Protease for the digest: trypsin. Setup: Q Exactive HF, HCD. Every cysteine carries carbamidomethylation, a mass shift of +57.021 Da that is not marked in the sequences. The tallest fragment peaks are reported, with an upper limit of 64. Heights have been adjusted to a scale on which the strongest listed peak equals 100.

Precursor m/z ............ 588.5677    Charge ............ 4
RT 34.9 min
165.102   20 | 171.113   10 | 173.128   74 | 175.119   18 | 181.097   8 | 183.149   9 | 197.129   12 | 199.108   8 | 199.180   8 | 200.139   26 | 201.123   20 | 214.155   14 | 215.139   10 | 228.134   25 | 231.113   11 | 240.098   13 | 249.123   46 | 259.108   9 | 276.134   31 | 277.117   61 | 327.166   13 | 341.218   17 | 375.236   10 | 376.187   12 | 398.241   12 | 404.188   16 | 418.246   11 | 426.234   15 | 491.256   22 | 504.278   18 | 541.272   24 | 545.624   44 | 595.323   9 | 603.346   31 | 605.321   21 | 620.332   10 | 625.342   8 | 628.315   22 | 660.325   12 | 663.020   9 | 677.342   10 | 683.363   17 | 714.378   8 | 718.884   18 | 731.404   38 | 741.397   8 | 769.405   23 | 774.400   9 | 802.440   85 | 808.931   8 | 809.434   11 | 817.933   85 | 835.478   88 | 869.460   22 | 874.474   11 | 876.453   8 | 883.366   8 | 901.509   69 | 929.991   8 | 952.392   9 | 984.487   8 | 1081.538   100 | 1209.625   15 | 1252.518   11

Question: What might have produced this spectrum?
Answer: {"SIFQQLPTAGVKPDQLHSQTR": "high"}

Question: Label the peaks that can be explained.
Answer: 175.119 y1; 491.256 y4; 628.315 y5; 741.397 y6; 869.460 y7; 984.487 y8; 1081.538 y9; 541.272 y9^2; 1209.625 y10; 605.321 y10^2; 683.363 y12^2; 718.884 y13^2; 769.405 y14^2; 817.933 y15^2; 545.624 y15^3; 874.474 y16^2; 201.123 b2; 808.931 y15-18^2; 929.991 y17-17^2; 173.128 a2; 171.113 internal PT-28; 181.097 internal PT-18; 199.108 internal PT; 228.134 internal AGV; 276.134 internal FQ; 327.166 internal PTAG; 426.234 internal PTAGV; 809.434 y15-18^2 13C

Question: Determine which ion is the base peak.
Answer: m/z 1081.538: y9, the last 9 residues (PDQLHSQTR), charge 1+.

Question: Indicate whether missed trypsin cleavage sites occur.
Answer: No missed sites.